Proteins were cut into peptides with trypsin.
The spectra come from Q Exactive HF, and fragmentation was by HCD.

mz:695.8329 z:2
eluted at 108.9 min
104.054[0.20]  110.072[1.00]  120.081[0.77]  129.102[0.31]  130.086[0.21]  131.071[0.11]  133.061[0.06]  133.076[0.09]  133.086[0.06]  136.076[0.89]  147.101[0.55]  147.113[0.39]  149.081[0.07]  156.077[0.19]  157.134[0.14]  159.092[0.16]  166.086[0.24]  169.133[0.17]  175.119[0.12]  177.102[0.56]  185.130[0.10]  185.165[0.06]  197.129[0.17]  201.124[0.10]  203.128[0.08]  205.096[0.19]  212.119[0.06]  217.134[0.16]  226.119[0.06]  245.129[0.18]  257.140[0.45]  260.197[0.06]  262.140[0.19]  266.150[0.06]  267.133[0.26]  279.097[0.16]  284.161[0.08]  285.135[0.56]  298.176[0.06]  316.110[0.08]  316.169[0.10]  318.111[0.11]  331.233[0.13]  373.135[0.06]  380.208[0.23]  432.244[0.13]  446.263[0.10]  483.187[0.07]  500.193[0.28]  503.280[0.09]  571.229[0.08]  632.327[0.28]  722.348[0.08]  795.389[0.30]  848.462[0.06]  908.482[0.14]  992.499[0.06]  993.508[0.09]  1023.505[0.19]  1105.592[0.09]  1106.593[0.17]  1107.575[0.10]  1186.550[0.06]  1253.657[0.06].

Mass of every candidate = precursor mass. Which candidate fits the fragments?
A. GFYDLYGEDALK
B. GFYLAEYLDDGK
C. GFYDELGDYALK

(A)
Ion matches (b and y): 11 for A, 4 for B and 8 for C.

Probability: 0.99
Interpreted peaks: {"immonium F": 120.081, "y1-H2O": 129.102, "y1-NH3": 130.086, "immonium Y": 136.076, "y1": 147.113, "a2": 177.102, "b2": 205.096, "y2": 260.197, "y3": 331.233, "int GEDA": 373.135, "y4": 446.263, "b4": 483.187, "y6": 632.327, "y7": 795.389, "y8": 908.482, "y9": 1023.505, "y10": 1186.550}